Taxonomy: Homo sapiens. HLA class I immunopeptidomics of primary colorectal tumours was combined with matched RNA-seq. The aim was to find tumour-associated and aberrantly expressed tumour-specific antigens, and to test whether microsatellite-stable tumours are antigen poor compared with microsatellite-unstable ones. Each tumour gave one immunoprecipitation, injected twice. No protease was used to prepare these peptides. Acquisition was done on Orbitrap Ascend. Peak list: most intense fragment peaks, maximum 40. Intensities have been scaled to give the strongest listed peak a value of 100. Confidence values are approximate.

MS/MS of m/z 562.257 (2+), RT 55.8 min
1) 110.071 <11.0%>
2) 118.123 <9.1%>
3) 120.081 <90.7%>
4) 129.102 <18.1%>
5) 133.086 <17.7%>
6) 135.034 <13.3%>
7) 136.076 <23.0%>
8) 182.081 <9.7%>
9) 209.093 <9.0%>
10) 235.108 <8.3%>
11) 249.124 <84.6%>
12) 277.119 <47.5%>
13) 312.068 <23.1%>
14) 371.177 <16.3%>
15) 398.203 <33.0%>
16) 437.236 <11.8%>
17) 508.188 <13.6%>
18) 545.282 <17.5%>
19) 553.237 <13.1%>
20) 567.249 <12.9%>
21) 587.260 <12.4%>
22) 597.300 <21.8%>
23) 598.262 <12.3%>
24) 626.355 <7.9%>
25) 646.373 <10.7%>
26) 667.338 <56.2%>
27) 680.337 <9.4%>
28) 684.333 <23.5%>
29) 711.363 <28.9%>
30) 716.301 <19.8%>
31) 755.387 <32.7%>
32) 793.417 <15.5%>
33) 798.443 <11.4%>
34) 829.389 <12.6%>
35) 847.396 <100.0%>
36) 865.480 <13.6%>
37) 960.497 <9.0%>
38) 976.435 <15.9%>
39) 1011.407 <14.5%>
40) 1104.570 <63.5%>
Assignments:
m/z 110.071: Imm-H
m/z 120.081: Imm-F
m/z 136.076: Imm-Y
m/z 249.124: a_2
m/z 277.119: b_2
m/z 398.203: y_3
m/z 597.300: y_5
m/z 684.333: y_6
m/z 829.389: y_7-H2O
m/z 847.396: y_7
m/z 976.435: y_8
Best candidate: FEYSAQHEI (secure)
Chemical formula: C51H70N12O17; Calculated mass: 1122.4982 Da; Matched intensity: 48%; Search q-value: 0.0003; Measured neutral mass: 1122.499 Da; Residues whose order the peaks leave open: A5-Q6, H7-I9